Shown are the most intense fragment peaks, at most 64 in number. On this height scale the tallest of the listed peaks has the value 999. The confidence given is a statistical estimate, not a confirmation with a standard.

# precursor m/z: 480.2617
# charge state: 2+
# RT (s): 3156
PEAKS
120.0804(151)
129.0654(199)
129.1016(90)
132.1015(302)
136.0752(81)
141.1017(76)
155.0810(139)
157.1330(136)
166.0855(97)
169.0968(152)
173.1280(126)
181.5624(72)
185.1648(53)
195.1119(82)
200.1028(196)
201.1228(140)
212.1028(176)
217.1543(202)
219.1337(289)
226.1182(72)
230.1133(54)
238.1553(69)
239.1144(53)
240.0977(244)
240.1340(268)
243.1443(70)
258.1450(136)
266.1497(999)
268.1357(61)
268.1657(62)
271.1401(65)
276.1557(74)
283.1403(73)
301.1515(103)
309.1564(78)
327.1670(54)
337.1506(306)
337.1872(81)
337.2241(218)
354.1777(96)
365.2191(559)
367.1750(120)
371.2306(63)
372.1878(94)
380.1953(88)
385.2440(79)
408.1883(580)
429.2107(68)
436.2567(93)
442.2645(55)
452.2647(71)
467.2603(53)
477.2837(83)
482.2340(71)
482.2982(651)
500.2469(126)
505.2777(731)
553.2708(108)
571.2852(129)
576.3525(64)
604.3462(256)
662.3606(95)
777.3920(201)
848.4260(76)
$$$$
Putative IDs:
  AGAATGAALGSL | 99%
Elemental formula: C40H70N12O15
Theoretical neutral mass: 958.5084 Da
Error: +0.5 ppm
Explained intensity: 25%
Bonds covered: 10 of 11
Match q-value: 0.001
Protein: Pleckstrin homology domain-containing family B member 1 (PLEKHB1, Q9UF11)
Residues: 225-236
Organism: Homo sapiens
Assignments: y1 (132.1015) | y2 (219.1337) | y3 (276.1557) | b2 (129.0654) | b3 (200.1028) | b4 (271.1401) | b5 (372.1878) | b6 (429.2107) | b7 (500.2469) | b8 (571.2852) | y2-H2O (201.1228) | y3-H2O (258.1450) | y4-H2O (371.2306) | y5-H2O (442.2645) | b5-H2O (354.1777) | b7-H2O (482.2340) | b8-H2O (553.2708) | a4 (243.1443) | int(ATG-H2O) (212.1028) | int(ATG) (230.1133) | int(GAAT) (301.1515)

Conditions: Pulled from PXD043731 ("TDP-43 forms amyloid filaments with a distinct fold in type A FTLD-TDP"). The sample is from Homo sapiens. Digestion of the proteins employed chymotrypsin. Fragmentation: HCD; instrument: Orbitrap Eclipse.